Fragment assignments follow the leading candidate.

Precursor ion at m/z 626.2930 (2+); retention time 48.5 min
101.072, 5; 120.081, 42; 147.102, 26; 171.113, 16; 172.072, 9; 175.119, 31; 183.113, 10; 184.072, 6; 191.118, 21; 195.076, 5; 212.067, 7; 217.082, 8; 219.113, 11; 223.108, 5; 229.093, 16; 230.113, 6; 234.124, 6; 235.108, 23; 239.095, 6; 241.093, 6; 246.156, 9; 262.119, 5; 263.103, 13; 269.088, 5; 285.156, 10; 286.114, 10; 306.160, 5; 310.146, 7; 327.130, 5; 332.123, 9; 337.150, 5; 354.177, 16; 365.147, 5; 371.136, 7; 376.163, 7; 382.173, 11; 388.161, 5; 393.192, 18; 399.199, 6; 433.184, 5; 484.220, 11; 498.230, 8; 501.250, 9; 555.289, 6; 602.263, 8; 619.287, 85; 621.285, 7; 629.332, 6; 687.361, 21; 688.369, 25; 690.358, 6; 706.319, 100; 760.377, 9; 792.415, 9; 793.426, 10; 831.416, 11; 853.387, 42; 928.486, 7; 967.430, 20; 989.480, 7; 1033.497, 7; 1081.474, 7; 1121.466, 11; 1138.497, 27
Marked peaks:
- y1 +R, 175.119
- y2 +M, 306.160
- y3 +S, 393.192
- y5 +PE, 619.287
- y5 2+, 310.146
- y6 +S, 706.319
- y7 +F, 853.387
- y8 +N, 967.430
- y8 2+, 484.220
- y9 +N, 1081.474
- y10 +G, 1138.497
- b2 +IG, 171.113
- b3 +N, 285.156
- b4 +N, 399.199
- y3-NH3, 376.163
- y5-NH3, 602.263
- y10-NH3, 1121.466
- b4-NH3, 382.173
- int(GN), 172.072
- int(ES), 217.082
- int(NN), 229.093
- int(NF-CO), 234.124
- int(FS), 235.108
- int(NF), 262.119
- int(GNN), 286.114
- int(GNNF), 433.184
- imm. F, 120.081
What it could be:
1. IGNNFSPESMR, almost certain
Mods: none
Monoisotopic mass: 1250.5714 Da
Matched intensity: 62%
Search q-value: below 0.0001

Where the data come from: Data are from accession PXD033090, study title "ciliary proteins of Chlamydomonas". The biological material was derived from Chlamydomonas reinhardtii. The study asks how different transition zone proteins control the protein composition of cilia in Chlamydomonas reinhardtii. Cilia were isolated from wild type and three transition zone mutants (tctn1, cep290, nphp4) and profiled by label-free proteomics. Sample conditions: strain: 21gr (CC-1690, mt+); genotype: wild type; material: cilia. Proteolysis: trypsin. The measurements used Q Exactive HF as the mass spectrometer and HCD for fragmentation.